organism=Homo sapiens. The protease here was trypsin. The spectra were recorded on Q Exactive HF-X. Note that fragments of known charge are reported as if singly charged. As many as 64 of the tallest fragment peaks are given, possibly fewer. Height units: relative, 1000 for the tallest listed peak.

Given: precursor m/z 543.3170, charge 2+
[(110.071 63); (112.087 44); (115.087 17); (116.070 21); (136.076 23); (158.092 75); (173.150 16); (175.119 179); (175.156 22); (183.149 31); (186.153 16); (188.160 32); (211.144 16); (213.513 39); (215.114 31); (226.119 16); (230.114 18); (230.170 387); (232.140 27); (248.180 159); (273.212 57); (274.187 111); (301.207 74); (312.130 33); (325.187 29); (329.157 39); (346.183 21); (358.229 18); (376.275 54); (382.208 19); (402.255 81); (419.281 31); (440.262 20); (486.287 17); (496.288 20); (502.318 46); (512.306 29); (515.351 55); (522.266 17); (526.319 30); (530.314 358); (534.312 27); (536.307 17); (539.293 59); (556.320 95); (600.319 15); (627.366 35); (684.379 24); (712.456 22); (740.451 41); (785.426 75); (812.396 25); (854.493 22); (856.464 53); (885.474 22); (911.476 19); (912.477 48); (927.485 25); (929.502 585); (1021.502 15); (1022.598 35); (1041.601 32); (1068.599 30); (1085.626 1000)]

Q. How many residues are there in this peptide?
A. A total of 8 residues.

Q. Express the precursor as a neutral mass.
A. A neutral mass of 1084.619 Da follows from (m/z − 1.00728) × 2.

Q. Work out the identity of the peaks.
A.
precursor	1085.626
intact tag	230.170
b3	530.314
y1	175.119
y5	556.320
b2	402.255
y1-NH3	158.092
y7	785.426
b1	301.207
y5-NH3	539.293
a1	273.212
a3	502.318
immonium R-NH3	112.087
b5	740.451
y3-NH3	329.157
b4	627.366
y2-NH3	215.114
internal-PLN	325.187
b3-H2O	512.306
y2	232.140
precursor-H2O++	534.312
y6	684.379
b6	854.493
a5	712.456
y3	346.183
internal-PLNG	382.208

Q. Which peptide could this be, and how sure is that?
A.
* (+229.16)-ATQPLNGR 0.99

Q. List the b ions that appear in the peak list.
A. b1, b2, b3, b4, b5 and b6.

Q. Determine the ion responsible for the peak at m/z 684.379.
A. The peak at m/z 684.379 is assigned to y6, which represents the last 6 residues (QPLNGR), charge 1+.

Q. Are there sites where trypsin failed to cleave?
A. No site was missed.

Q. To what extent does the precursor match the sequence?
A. Referenced to the computed m/z of 543.3169, the error is +0.2 ppm.